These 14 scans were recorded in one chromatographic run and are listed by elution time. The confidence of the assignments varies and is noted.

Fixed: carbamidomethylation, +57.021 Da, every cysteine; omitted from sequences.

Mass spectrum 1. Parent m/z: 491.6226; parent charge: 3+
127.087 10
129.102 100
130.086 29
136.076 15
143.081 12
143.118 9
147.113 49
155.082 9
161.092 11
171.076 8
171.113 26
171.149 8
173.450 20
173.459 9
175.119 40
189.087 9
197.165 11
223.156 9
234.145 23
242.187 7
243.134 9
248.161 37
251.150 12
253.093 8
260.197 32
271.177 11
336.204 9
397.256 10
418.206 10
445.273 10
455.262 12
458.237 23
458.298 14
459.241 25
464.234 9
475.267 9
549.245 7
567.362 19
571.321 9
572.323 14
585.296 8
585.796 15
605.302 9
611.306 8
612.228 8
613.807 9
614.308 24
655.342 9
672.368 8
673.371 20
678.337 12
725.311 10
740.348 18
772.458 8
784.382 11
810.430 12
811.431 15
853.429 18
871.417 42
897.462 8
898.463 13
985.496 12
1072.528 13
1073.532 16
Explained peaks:
ion	m/z
a2	171.149
y1	175.119
b3	336.204
y5-CH4SO	567.362
Matches:
- VVHLAHGKPM[+15.9949]IVR 0.50
- ISVPKM[+15.9949]ADKNIIK 0.10
The evidence is split between these peptides.

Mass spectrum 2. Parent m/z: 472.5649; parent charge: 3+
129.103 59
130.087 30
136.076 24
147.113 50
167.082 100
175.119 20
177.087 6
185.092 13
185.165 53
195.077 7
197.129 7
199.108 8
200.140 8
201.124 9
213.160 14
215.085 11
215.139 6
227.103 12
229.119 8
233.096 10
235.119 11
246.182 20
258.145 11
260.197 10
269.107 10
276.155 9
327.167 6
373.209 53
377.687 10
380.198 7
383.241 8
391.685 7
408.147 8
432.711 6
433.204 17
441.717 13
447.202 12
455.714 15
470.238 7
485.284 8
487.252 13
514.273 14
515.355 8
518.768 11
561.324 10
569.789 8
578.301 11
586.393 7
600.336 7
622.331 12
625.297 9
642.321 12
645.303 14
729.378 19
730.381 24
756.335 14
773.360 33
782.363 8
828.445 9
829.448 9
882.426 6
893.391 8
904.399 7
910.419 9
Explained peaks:
ion	m/z
y1-H2O	129.103
y1-NH3	130.087
y1	147.113
a2	233.096
y2	246.182
y3	383.241
y9-NH3++	569.789
y9++	578.301
b6-NH3	756.335
b6	773.360
Matches:
- EMQDRIEMHVK 0.99

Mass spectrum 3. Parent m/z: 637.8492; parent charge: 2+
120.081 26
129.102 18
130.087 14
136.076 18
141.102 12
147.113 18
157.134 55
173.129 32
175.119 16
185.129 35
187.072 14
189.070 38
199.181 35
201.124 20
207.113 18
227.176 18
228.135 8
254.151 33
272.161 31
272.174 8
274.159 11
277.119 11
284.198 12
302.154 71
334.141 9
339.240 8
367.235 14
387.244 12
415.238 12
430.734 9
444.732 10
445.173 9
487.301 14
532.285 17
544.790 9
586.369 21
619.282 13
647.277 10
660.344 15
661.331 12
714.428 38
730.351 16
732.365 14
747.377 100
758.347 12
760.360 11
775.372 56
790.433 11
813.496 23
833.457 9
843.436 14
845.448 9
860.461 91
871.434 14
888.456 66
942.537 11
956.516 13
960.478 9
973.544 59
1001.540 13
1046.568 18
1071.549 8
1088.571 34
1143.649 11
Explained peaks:
ion	m/z
y1-H2O	129.102
y1-NH3	130.087
y1	147.113
b2	189.070
a3	274.159
internal GIL	284.198
b3	302.154
a4	387.244
b4	415.238
y7++	430.734
y5	660.344
y6-NH3	730.351
y6	747.377
b8	843.436
y7	860.461
y8-NH3	956.516
y8	973.544
y10	1143.649
Matches:
- MGILLSNNREK 0.99
Likely also present: EGFEVQVSKPR (2+), giving y1 175.119, b2 187.072, y2 272.174, b3 334.141, y4 487.301, y5 586.369, y6 714.428, y7 813.496, y8 942.537

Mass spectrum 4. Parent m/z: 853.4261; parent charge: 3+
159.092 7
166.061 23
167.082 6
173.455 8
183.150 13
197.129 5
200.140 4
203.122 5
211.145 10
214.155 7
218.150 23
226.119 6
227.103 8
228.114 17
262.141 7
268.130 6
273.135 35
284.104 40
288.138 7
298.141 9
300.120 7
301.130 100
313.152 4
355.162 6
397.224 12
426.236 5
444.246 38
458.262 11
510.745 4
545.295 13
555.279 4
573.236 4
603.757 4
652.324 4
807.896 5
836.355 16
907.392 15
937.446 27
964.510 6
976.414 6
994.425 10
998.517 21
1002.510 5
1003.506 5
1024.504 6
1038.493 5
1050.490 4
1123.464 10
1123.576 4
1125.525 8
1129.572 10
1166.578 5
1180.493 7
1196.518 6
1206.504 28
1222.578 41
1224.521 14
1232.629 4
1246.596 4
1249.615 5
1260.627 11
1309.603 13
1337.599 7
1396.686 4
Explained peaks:
ion	m/z
W immonium	159.092
y2-H2O	200.140
y2	218.150
a2	273.135
internal PEA	298.141
b2	301.130
internal PQE	355.162
internal PIW	397.224
y4-H2O	426.236
y4	444.246
y5	545.295
internal PQEVT	555.279
y9	998.517
y17++	1024.504
y19++	1129.572
y11	1249.615
y12	1396.686
Matches:
- YHPIWLNTHFNHPQEVTPEAK 0.90

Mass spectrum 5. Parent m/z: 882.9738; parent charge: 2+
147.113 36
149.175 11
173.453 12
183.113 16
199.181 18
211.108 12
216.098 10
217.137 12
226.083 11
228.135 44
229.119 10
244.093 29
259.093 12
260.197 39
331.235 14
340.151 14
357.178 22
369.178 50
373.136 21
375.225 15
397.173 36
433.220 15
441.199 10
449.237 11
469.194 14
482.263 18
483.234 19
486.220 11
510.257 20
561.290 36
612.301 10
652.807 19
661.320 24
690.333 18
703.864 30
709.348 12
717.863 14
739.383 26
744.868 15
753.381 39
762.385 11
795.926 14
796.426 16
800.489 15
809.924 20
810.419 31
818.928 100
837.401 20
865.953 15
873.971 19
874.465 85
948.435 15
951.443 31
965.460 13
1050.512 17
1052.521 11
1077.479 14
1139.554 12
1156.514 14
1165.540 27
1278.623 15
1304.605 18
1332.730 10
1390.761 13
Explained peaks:
ion	m/z
y1	147.113
y2	260.197
y3	331.235
b3	433.220
b7++	483.234
b10-NH3++	652.807
b10++	661.320
b11-NH3++	709.348
b11++	717.863
b12-NH3++	744.868
b12++	753.381
y13-H2O++	795.926
y13-H2O++ isotope	796.426
y7	800.489
b13++	809.924
b13++ isotope	810.419
parent-H2O++	873.971
parent-NH3++	874.465
b7-NH3	948.435
b7	965.460
b8-NH3	1077.479
b10-NH3	1304.605
y11	1332.730
Matches:
- RFEFNRDELNLALK 0.90
Likely also present: INEELDVNFEGEDLK (2+), giving b2 228.135, b3 357.178, y3 375.225, b4 486.220, y5 561.290, y6 690.333, y7 837.401, y8 951.443, y9 1050.512, y10 1165.540, y11 1278.623

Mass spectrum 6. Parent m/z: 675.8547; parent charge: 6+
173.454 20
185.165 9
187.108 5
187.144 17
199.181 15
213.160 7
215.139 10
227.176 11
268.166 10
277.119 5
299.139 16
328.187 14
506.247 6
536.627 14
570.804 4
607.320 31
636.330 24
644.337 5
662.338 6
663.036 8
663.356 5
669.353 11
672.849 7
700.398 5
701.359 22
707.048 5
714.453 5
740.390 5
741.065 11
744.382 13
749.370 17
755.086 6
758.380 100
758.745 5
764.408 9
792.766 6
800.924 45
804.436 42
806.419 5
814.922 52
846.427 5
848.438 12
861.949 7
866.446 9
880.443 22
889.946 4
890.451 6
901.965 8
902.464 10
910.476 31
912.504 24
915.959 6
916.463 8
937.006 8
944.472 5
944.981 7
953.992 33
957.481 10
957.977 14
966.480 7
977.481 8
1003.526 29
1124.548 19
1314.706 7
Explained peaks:
ion	m/z
internal IV-CO	185.165
internal VS	187.108
internal TI-CO	187.144
internal IV	213.160
internal TI	215.139
internal PDHR	506.247
y14+++	536.627
b10++	570.804
y16+++	607.320
y17+++	636.330
b11++	644.337
y18+++	669.353
b12++	672.849
b13++	701.359
y19+++	707.048
b21+++	744.382
b14-H2O++	749.370
b14++	758.380
y21+++	764.408
y14++	804.436
b15++	814.922
y15++	861.949
b16++	880.443
y16-NH3++	901.965
y16-NH3++ isotope	902.464
y16++	910.476
b17++	915.959
b17++ isotope	916.463
y17-H2O++	944.981
y17++	953.992
b18-H2O++	957.481
b18-NH3++	957.977
b18++	966.480
y18++	1003.526
y12	1314.706
Matches:
- ERQLGMTRPAFGGNLMATIVSPDHRPQMATVRPGVMK 0.90

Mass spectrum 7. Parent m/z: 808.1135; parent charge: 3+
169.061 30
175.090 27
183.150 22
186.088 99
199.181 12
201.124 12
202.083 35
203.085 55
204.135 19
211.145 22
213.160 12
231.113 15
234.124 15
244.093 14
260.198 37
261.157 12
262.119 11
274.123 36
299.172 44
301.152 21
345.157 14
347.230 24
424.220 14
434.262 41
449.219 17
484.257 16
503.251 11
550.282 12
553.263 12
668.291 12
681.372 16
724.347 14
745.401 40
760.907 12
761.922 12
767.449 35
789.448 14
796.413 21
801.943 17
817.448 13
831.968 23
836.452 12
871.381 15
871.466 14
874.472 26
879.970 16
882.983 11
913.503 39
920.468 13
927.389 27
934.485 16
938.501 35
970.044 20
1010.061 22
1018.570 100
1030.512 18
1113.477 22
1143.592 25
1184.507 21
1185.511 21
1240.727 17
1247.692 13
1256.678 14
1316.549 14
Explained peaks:
ion	m/z
a2	231.113
y2	260.198
b5++	299.172
y3	347.230
y4	434.262
b4	484.257
internal PLYE	503.251
b12++	760.907
y13++	767.449
y7	789.448
internal PLYEHR	796.413
b13++	817.448
y14++	831.968
b14++	874.472
y15++	913.503
b15++	938.501
y16++	970.044
y17-NH3++	1010.061
y17++	1018.570
y11	1240.727
Matches:
- [-17.0265]-QFKPLYEHRPQLINQISSIK 0.99
Likely also present: KGDVVETDSVLIVLK (2+), giving b3 301.152, b10 1030.512, b11 1143.592, b12 1256.678

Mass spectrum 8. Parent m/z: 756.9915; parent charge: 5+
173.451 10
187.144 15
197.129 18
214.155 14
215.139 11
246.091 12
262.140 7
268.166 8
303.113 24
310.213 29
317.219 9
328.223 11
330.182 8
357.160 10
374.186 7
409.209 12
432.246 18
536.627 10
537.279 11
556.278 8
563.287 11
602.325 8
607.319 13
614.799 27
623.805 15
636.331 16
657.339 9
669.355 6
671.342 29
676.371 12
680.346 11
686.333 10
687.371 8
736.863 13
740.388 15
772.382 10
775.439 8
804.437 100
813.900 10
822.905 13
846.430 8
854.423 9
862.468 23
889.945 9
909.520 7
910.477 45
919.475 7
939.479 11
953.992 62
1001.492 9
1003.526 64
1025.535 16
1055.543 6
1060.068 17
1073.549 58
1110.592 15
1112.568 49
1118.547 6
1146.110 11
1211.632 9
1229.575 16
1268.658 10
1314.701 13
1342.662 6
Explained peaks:
ion	m/z
internal TI-CO	187.144
internal TI-H2O	197.129
a2	214.155
internal TI	215.139
internal PQM	357.160
y14+++	536.627
y16+++	607.319
b12-H2O++	614.799
b12++	623.805
y17+++	636.331
y18+++	669.355
b13-H2O++	671.342
b13++	680.346
b6-NH3	686.333
b14-H2O++	736.863
b15-H2O++	772.382
y14++	804.437
b16-H2O++	822.905
b8-NH3	854.423
y16++	910.477
y17++	953.992
b9-NH3	1001.492
y18++	1003.526
y19++	1060.068
y20++	1110.592
y21++	1146.110
y22++	1211.632
b12-NH3	1229.575
y12	1314.701
b13-NH3	1342.662
Matches:
- QLGM[+15.9949]TRPAFGGNLMATIVSPDHRPQMATVRPGVMK 0.90

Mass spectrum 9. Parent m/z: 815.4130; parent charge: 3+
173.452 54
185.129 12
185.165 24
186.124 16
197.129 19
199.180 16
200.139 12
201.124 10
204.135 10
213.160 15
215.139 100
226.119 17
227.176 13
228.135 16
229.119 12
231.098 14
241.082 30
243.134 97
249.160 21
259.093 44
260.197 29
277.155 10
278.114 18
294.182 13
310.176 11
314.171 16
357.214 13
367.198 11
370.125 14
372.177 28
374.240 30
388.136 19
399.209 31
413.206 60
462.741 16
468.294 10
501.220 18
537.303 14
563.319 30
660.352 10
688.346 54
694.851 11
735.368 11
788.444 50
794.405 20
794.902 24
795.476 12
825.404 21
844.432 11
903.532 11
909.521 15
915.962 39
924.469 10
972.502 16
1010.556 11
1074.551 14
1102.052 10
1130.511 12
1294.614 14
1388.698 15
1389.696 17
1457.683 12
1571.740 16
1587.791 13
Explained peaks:
ion	m/z
a2	215.139
b2	243.134
y2	260.197
y3-NH3	357.214
internal EEE-H2O	370.125
b3	372.177
y3	374.240
internal EEE	388.136
b4	501.220
y4	537.303
y11++	694.851
y13++	794.405
y13++ isotope	794.902
y16++	915.962
y17++	972.502
y11	1388.698
y11 isotope	1389.696
y13	1587.791
Matches:
- IEEELGSVAQYNGRDVFYNIK 0.90

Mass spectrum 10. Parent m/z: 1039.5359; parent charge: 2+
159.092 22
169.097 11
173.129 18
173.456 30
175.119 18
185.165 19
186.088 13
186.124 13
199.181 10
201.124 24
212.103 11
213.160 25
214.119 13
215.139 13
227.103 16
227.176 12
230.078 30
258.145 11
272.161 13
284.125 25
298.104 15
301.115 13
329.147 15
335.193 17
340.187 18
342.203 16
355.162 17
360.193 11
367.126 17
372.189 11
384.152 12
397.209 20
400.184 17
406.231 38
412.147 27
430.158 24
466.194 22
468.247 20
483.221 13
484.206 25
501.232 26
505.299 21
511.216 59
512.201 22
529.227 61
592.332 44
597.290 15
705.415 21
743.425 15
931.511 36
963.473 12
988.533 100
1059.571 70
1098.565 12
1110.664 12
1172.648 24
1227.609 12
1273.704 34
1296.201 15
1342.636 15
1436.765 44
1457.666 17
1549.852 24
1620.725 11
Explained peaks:
ion	m/z
internal IS-CO	173.129
internal VI-CO	185.165
internal NV-CO	186.124
internal IS	201.124
internal VI	213.160
internal NV	214.119
internal TL	215.139
internal PE	227.103
internal DN	230.078
internal SVA	258.145
internal GPE	284.125
b3-H2O	298.104
internal ADN	301.115
internal DNV	329.147
y3	335.193
internal PEI	340.187
internal AGPE	355.162
internal GPEI	397.209
internal ADNV	400.184
y4	406.231
b4-H2O	412.147
b4	430.158
a5	501.232
y5	505.299
b5-H2O	511.216
b5-NH3	512.201
b5	529.227
y6	592.332
y7	705.415
y9	931.511
y10	988.533
y11	1059.571
y12	1172.648
y13	1273.704
y14	1436.765
y15	1549.852
Matches:
- EADNVIYTLAGPEISVASTK 0.99

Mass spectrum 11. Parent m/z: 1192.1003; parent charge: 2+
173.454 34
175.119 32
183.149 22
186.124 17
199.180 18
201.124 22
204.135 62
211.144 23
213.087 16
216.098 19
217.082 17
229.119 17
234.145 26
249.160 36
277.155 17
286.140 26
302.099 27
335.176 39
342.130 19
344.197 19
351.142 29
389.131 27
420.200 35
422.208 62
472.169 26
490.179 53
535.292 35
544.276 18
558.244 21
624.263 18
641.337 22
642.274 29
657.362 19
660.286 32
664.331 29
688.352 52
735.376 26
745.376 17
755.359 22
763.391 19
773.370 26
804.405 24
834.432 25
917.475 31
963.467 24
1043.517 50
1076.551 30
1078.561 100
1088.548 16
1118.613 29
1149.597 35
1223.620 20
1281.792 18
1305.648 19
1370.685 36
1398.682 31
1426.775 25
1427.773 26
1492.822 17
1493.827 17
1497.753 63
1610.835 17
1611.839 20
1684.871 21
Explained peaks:
ion	m/z
y2-H2O	186.124
y2	204.135
internal GDI	286.140
internal EGD	302.099
y3	335.176
internal PFV	344.197
internal SEGD	389.131
internal PNHA	420.200
y4	422.208
b5-H2O	472.169
b5	490.179
y5	535.292
internal PFVAE	544.276
b7-H2O	642.274
internal PFVAEL	657.362
b7	660.286
y6	664.331
y7	735.376
a8	745.376
b8-H2O	755.359
b8	773.370
y8	834.432
y10	1078.561
y11	1149.597
b13	1305.648
y14	1497.753
y15	1610.835
y15 isotope	1611.839
Matches:
- TSEGDIGILPNHAPFVAELSMGK 0.99

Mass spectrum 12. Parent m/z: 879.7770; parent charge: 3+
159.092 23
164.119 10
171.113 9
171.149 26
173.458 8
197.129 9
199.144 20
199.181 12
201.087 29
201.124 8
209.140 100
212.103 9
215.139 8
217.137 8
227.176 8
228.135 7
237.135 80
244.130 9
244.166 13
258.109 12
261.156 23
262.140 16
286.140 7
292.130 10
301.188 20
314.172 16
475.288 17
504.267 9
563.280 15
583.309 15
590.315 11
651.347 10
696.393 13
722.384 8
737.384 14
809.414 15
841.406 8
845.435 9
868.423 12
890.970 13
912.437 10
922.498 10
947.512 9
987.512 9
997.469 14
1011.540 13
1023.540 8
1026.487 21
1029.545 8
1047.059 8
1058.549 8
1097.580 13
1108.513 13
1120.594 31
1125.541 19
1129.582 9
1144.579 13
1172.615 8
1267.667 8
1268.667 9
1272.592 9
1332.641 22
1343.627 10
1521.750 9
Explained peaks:
ion	m/z
a2	209.140
b2	237.135
y2-NH3	244.130
y2	261.156
y4	475.288
internal PVKEE	583.309
y5	590.315
internal PVKEEI	696.393
y6	737.384
y7	868.423
y8	997.469
y10	1272.592
y11	1343.627
Matches:
- HVPVKEEIYQAAFQEMFDTINK 0.90
Likely also present: EALLGMDALNQVEIDK (2+), giving b2 201.087, y2 262.140, b3 314.172, y4 504.267, y7 845.435, y10 1144.579, y12 1332.641

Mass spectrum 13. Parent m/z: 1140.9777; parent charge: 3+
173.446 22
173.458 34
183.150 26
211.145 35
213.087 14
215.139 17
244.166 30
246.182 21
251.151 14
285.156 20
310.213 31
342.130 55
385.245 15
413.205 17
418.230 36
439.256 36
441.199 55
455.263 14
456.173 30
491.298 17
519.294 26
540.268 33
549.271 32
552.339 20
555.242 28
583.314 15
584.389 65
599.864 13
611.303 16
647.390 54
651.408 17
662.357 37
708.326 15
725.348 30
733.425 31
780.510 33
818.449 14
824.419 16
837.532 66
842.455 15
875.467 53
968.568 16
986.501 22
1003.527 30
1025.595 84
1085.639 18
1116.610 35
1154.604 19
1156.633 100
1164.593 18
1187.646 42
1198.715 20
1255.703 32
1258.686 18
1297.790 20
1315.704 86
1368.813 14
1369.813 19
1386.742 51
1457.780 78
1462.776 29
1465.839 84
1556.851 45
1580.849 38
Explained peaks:
ion	m/z
internal PLV	310.213
internal IVAT	385.245
internal PLVE	439.256
a4	491.298
b4	519.294
internal PLVEI	552.339
y5	584.389
b10++	599.864
b5	647.390
internal PLVEIV	651.408
y14++	733.425
y7	780.510
y8	837.532
y9	968.568
y10	1025.595
b9	1085.639
y11	1156.633
b10	1198.715
y12	1255.703
b11	1297.790
y14	1465.839
Matches:
- KYNLKPLVEIVATGTGGVDPLVMGMGPVPAIRK 0.90

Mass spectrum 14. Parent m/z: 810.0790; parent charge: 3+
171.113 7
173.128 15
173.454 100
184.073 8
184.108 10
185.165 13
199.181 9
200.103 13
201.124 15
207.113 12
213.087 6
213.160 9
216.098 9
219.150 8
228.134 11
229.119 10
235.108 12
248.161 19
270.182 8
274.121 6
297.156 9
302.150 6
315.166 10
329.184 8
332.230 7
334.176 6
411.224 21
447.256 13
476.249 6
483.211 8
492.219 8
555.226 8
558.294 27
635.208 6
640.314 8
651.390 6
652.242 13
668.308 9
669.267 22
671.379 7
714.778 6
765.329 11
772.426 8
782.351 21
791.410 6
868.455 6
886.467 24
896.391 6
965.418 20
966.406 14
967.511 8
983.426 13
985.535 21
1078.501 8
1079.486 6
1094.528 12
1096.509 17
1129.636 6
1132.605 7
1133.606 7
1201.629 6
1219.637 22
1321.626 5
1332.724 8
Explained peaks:
ion	m/z
internal SL-CO	173.128
a2	184.108
internal SL	201.124
internal SF-CO	207.113
internal PD	213.087
internal NT	216.098
internal IN	228.134
internal SF	235.108
y2	248.161
internal INS-H2O	297.156
internal INS	315.166
internal NTL	329.184
internal SFV	334.176
y3	411.224
internal NTLF	476.249
internal PPDNM	555.226
y4	558.294
b6-NH3	652.242
internal PPDNMI	668.308
b6	669.267
y5	671.379
b7-NH3	765.329
y6	772.426
b7	782.351
y7-H2O	868.455
y7	886.467
b8	896.391
b9-H2O	965.418
b9-NH3	966.406
b9	983.426
y8	985.535
b10-H2O	1078.501
b10-NH3	1079.486
b10	1096.509
y9	1132.605
y9 isotope	1133.606
y10-H2O	1201.629
y10	1219.637
y11	1332.724
Matches:
- NPPDNMINSLISFVNTLFYTK 0.99

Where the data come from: Sample origin: Fusobacterium nucleatum subsp. nucleatum ATCC 23726. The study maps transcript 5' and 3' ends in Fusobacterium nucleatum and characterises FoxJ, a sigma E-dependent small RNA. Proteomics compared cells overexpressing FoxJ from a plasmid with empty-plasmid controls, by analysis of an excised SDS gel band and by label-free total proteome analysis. The sample: strain: ATCC 23726; material: cells; genome: NZ_CP028109.1. Protein digestion was performed with trypsin. Instrument used: Orbitrap Fusion. Fragmentation used: HCD.